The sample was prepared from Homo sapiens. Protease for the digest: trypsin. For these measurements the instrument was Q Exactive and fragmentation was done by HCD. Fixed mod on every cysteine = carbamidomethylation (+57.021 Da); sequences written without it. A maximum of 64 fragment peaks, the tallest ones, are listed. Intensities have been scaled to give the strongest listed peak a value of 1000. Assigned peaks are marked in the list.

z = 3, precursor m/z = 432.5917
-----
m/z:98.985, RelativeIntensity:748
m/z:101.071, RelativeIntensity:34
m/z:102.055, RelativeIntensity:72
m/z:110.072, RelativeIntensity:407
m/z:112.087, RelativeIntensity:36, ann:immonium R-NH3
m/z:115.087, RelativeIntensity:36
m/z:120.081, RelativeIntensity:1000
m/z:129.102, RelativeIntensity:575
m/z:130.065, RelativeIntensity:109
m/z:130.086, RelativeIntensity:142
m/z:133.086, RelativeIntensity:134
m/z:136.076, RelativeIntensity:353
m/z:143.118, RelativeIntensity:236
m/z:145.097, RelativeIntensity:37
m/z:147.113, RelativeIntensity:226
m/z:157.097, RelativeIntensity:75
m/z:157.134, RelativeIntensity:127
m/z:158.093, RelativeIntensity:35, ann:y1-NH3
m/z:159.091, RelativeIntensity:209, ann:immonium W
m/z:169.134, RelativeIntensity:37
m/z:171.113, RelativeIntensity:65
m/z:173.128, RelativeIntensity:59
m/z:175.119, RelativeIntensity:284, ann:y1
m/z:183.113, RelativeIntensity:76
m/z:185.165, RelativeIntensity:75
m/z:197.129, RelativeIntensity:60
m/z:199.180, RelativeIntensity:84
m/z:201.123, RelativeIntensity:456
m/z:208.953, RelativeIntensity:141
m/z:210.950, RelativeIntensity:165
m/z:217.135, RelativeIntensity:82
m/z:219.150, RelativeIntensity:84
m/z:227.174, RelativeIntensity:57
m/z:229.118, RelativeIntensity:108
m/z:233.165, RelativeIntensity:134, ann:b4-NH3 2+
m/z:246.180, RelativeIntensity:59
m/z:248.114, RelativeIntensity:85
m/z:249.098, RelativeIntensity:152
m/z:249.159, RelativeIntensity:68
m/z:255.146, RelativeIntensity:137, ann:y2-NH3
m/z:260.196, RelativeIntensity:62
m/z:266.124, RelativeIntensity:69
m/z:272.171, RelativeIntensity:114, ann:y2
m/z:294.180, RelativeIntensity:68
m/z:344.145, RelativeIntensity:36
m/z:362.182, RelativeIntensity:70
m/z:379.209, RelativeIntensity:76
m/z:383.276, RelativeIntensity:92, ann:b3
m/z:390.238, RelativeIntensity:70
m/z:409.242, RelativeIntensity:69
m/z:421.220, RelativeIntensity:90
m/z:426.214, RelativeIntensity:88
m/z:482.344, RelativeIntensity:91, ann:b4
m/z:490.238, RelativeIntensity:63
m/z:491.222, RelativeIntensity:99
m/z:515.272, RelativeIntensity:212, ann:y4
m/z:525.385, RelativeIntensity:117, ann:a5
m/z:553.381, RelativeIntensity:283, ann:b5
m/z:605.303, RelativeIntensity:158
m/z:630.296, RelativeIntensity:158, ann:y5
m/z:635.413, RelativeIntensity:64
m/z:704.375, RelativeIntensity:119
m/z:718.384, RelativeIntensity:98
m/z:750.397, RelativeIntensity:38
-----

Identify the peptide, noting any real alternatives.
#1 RIIVAIDGWPR, 99%

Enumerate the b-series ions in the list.
b3, b4 and b5.

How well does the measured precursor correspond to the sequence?
We calculate m/z 432.5909, so the error is +1.8 ppm.